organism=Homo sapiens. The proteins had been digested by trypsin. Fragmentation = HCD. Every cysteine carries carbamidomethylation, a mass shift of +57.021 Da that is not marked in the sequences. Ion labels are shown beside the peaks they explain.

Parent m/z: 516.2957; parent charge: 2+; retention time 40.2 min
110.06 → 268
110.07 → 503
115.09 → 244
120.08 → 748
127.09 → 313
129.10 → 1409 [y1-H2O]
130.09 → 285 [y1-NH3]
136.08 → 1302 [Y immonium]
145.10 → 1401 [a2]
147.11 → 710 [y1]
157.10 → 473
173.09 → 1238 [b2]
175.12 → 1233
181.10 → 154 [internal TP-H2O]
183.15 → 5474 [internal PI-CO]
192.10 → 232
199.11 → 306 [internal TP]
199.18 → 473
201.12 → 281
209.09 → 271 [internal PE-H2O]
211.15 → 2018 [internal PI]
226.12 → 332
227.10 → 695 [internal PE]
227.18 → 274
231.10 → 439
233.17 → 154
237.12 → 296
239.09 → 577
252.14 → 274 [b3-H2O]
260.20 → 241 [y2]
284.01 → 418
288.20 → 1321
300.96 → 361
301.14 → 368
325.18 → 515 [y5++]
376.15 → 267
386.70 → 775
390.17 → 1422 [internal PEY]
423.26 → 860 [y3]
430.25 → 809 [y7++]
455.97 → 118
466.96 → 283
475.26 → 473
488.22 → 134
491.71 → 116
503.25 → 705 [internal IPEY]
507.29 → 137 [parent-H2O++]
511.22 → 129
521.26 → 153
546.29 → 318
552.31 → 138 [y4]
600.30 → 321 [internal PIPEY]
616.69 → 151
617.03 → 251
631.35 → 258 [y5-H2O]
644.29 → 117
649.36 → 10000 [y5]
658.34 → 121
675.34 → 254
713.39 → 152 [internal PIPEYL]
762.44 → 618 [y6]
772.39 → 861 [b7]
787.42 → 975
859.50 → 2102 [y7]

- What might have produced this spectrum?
  ATPIPEYLK 0.99